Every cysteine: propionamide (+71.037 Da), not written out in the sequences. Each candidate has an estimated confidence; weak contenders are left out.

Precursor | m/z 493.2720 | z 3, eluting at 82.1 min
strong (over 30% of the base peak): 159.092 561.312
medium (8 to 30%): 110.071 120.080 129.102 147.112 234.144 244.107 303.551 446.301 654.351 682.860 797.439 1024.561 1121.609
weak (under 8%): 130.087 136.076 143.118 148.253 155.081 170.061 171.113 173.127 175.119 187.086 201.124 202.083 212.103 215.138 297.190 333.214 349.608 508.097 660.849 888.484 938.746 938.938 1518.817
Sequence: LGWPGGITLDLVSK with a sodium ion in place of a proton (+21.982 Da) (unlocalised) (probable)
Protein's organism: Bos taurus
Explained peaks:
y11++	561.31
imm. W	159.09
y2+	234.14
y13++	682.86
y11+	1121.61
y1-H2O+	129.10
y1+	147.11
y12++	654.35
internal GW	244.11
y10+	1024.56
y7+	797.44
y4+	446.30
internal PGG	212.10
b2+	171.11
y3+	333.21
y1-NH3+	130.09
y4-NH3++	215.14
a2+	143.12
internal PG	155.08

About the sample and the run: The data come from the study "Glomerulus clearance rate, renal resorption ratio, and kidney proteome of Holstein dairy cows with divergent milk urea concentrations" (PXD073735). The biological material was derived from Bos taurus. Conditions of this sample: strain: German Holstein; material: kidney cortex and medulla; medium: total mixed ration, 15% crude protein. Digestion protease: trypsin. The mass spectrometer was Q Exactive HF.